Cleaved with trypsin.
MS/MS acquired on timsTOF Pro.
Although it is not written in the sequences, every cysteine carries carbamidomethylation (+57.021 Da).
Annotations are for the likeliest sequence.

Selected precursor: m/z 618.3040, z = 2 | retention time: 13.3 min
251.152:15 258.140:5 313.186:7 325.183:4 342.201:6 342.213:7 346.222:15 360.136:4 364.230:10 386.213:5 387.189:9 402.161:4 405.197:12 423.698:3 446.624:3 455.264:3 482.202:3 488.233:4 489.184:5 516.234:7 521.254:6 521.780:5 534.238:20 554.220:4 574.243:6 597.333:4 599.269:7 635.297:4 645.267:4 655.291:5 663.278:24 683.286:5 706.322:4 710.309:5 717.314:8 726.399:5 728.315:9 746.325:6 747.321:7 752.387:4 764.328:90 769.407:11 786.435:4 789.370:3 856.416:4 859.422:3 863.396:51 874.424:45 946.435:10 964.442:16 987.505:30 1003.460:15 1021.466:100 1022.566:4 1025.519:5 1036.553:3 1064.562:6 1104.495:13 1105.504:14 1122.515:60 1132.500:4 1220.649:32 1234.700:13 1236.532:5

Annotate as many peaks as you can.
ion	m/z
y3	405.197
y4	534.238
y5	663.278
y6	764.328
y7	863.396
y8	964.442
y9	1021.466
y10	1122.515
y3-H2O	387.189
y5-H2O	645.267
y6-H2O	746.325
y8-H2O	946.435
y9-H2O	1003.460
y10-H2O	1104.495
TEE internal	360.136
TEEE internal	489.184
y10-H2O isotope	1105.504

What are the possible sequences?
ITGTVTEEEEK [0.99]